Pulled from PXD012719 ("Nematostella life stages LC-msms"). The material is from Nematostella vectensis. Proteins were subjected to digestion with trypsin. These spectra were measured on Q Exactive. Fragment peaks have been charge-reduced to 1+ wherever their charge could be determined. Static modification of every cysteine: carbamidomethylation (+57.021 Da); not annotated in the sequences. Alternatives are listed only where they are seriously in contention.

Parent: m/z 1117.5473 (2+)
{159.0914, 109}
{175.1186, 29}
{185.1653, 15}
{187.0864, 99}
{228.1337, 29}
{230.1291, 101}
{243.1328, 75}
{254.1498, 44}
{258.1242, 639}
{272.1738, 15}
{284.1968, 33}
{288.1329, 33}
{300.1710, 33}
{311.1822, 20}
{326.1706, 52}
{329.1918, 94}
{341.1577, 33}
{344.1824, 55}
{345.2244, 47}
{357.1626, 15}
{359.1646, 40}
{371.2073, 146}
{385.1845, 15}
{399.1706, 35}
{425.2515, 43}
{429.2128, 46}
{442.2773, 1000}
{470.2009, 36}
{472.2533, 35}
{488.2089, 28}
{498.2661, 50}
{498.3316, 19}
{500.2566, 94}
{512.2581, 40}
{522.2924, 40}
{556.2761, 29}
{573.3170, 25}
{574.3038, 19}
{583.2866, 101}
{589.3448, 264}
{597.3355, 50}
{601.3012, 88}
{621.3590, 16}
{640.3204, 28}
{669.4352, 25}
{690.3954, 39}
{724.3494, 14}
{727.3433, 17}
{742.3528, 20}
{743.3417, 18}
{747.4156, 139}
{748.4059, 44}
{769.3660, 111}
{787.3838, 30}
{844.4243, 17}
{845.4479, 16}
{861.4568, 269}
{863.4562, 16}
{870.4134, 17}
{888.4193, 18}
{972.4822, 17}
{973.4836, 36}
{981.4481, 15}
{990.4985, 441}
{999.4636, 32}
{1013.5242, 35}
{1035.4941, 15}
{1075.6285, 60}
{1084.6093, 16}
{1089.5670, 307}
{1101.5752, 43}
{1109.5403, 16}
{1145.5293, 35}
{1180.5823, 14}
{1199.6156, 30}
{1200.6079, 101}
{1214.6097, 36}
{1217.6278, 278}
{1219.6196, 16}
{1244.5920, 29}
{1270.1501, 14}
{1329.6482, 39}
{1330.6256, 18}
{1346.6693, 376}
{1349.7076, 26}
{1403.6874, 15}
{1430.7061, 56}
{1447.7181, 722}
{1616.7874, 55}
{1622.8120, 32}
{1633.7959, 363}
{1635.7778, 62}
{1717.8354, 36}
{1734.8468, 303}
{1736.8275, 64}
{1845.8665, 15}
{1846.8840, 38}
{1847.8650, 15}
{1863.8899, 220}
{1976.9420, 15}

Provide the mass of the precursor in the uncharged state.
2233.080 Da, i.e. (m/z − 1.00728) × 2.

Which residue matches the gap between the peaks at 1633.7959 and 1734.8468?
For a gap of 101.0509, the match is threonine (T), with residue mass 101.0477.

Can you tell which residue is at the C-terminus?
L/I = leucine or isoleucine.

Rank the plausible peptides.
AWIETWTEQVENGTFPGRI
Reliability: very high

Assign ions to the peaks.
159.0914 immonium W, 228.1337 internal QV, 230.1291 a2, 243.1328 internal IE, 258.1242 b2, 272.1738 internal WI-CO, 288.1329 internal TW, 300.1710 internal WI, 311.1822 internal PGR, 326.1706 internal IET-H2O, 344.1824 internal IET, 345.2244 y3, 371.2073 b3, 425.2515 y4-NH3, 429.2128 internal WIE, 442.2773 y4, 583.2866 b5-H2O, 589.3448 y5, 601.3012 b5, 690.3954 y6, 747.4156 y7, 769.3660 b6-H2O, 787.3838 b6, 844.4243 y8-NH3, 861.4568 y8, 870.4134 b7-H2O, 888.4193 b7, 972.4822 y9-H2O, 973.4836 y9-NH3, 990.4985 y9, 999.4636 b8-H2O, 1089.5670 y10, 1145.5293 b9, 1199.6156 y11-H2O, 1200.6079 y11-NH3, 1217.6278 y11, 1244.5920 b10, 1329.6482 y12-NH3, 1346.6693 y12, 1447.7181 y13, 1633.7959 y14, 1734.8468 y15, 1845.8665 y16-H2O, 1863.8899 y16

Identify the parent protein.
Cytochrome c oxidase subunit (NEMVEDRAFT_v1g236414, A7RJL7), residues 64 to 82.

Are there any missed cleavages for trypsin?
1, namely after R18.

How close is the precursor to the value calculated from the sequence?
Error in ppm: -0.1 (calculated m/z 1117.5475).

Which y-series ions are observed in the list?
y3, y4, y5, y6, y7, y8, y9, y10, y11, y12, y13, y14, y15 and y16.